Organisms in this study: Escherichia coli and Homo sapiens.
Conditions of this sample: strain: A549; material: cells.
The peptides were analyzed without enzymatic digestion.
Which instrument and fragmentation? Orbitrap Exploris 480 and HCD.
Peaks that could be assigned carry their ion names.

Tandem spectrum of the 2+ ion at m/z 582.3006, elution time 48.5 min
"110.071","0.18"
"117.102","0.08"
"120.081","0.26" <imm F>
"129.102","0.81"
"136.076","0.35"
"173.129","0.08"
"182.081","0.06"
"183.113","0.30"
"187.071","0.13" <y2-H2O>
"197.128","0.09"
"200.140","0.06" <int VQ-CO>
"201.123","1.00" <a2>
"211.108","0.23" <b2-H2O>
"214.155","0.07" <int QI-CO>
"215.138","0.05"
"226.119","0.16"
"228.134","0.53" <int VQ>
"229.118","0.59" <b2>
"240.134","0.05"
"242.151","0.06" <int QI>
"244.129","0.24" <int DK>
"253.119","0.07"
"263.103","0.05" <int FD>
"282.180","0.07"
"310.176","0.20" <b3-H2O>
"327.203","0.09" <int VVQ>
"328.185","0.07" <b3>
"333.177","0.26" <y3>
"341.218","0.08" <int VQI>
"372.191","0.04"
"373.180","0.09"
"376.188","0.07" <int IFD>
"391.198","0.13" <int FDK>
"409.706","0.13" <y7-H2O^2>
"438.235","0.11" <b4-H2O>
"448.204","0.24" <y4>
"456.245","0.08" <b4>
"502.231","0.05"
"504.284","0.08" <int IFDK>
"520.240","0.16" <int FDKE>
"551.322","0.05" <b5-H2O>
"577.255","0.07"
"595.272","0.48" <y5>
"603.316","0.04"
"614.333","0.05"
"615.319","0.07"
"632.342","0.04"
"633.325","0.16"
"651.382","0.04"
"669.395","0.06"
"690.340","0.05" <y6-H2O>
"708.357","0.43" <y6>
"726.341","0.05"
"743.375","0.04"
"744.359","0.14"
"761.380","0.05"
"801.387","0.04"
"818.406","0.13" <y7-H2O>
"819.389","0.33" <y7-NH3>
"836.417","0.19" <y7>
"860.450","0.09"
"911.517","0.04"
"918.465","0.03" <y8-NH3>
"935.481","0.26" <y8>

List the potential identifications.
- EVVQIFDKEG, probability 99%

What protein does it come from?
UMP-CMP kinase (CMPK1, P30085, Homo sapiens), residues 187 to 196.

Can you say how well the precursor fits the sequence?
With a calculated m/z of 582.3008, the error comes to -0.3 ppm.

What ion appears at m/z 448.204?
The peak at m/z 448.204 is the ion y4, which here means the last 4 residues (DKEG), charge 1+.